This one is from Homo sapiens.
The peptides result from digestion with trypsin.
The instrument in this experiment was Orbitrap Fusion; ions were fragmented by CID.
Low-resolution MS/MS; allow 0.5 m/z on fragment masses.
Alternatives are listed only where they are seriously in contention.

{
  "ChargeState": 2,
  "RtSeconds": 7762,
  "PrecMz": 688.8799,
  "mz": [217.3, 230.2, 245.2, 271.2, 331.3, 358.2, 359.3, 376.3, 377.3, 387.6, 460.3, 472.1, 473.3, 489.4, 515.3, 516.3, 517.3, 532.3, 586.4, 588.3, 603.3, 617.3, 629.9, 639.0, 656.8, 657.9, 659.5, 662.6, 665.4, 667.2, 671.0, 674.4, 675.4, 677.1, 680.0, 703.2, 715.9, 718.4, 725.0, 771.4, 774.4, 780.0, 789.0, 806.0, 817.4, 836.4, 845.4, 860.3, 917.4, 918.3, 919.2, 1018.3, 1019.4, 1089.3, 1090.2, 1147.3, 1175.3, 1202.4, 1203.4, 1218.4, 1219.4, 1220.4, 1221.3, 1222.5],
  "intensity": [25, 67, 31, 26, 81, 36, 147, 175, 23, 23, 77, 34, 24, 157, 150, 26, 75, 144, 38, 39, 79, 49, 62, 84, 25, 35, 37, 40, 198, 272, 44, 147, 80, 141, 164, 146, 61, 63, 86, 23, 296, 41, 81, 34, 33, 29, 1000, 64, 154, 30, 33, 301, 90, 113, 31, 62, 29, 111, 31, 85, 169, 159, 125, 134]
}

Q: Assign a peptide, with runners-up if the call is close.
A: [TMT6plex]-ETGWAAPFLR, probability 99%

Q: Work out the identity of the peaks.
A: y2-NH3 271.2 | a1 331.3 | b1 359.3 | b2 460.3 | y4-NH3 515.3 | y4-NH3 M+1 516.3 | b3 517.3 | y4 532.3 | y5-NH3 586.4 | y5 603.3 | y6 674.4 | precursor-H2O^2+ 680.0 | b4 703.2 | b5 774.4 | a6 817.4 | b6 845.4 | y7 860.3 | y8 917.4 | y8 M+1 918.3 | y9 1018.3 | y9 M+1 1019.4 | b8 1089.3 | b8 M+1 1090.2 | b9 1202.4 | b9 M+1 1203.4